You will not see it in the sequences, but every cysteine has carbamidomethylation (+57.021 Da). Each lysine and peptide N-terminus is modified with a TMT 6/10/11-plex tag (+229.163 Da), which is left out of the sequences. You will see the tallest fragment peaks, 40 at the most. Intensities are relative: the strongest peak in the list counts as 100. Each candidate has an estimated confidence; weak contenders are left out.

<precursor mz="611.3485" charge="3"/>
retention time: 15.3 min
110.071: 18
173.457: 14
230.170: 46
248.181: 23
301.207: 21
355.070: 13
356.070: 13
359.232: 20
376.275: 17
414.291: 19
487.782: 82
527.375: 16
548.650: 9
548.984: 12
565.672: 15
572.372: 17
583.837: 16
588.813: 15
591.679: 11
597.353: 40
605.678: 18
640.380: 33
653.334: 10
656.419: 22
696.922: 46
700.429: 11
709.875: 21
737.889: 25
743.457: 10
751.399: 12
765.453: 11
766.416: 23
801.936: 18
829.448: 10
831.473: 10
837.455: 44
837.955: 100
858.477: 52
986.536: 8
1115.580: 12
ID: AIIESDQEQGRK
Confidence: firm
Alternatives: none in contention
PTMs: only the fixed ones; Molecular formula: C72[13C]8H136N20[15N]2O26; Bonds covered: 9 of 11; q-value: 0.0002; Source protein: Secernin-1 (SCRN1, Q12765); Residues: 356-367; Stretches of unproven order: Q9-R11
Peaks accounted for: [(487.782, "y6 2+"), (858.477, "b6"), (230.170, "whole tag"), (766.416, "y11 2+"), (656.419, "b4"), (301.207, "b1"), (709.875, "y10 2+"), (359.232, "y4 2+"), (414.291, "b2"), (605.678, "prec-NH3 3+"), (572.372, "y3-NH3"), (376.275, "y1"), (527.375, "b3"), (588.813, "y8 2+"), (1115.580, "b8"), (700.429, "y4-NH3"), (743.457, "b5"), (653.334, "y9 2+"), (986.536, "b7")]

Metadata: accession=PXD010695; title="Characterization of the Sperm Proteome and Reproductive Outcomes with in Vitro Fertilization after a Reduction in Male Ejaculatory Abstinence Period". Taxonomy: Homo sapiens. Sample conditions: material: sperm from semen; clinical group: normal. Enzyme: trypsin. Instrument and fragmentation method: Orbitrap Fusion, HCD.